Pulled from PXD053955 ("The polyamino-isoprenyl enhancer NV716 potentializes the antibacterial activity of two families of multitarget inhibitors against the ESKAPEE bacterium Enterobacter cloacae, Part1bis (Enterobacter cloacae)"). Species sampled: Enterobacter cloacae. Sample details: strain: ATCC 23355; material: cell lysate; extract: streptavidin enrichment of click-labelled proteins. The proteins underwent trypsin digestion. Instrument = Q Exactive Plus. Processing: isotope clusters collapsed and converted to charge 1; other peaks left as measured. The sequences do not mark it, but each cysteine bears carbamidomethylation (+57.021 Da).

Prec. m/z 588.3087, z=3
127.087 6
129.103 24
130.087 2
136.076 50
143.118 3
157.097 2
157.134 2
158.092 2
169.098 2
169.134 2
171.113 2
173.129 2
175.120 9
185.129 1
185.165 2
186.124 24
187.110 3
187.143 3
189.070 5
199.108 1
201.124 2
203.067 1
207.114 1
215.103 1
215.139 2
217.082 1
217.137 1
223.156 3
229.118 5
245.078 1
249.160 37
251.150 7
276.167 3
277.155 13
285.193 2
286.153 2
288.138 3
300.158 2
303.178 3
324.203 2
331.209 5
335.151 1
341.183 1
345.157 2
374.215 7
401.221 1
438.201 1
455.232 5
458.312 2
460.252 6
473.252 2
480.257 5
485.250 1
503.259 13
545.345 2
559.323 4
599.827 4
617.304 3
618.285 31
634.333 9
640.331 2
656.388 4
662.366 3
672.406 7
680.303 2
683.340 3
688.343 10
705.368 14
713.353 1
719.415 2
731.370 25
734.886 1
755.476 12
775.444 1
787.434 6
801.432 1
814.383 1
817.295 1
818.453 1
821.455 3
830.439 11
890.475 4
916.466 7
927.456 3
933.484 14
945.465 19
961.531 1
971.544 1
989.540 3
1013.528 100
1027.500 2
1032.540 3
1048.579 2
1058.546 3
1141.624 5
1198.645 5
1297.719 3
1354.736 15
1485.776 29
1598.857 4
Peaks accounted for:
- 175.120: y1
- 303.178: y3
- 374.215: y4
- 503.259: y5
- 618.285: y6
- 731.370: y7
- 830.439: y8
- 945.465: y9
- 1058.546: y10
- 251.150: b2
- 634.333: b5
- 705.368: b6
- 818.453: b7
- 933.484: b8
- 1032.540: b9
- 158.092: y1-NH3
- 286.153: y3-NH3
- 485.250: y5-H2O
- 713.353: y7-H2O
- 927.456: y9-H2O
- 617.304: b5-NH3
- 688.343: b6-NH3
- 801.432: b7-NH3
- 401.221: b7-NH3 2+
- 223.156: a2
- 300.158: int. AID
- 455.232: int. PDK(+43.01)A
- 683.340: int. PDK(+43.01)AID
Plausible peptides:
#1 HLPDK(+43.01)AIDVIDEAGAR | fairly confident
Modified residues: carbamylation on K5 | Precursor mass error: +1.9 ppm | Explained intensity: 30% | Backbone bonds with an ion: 11 of 15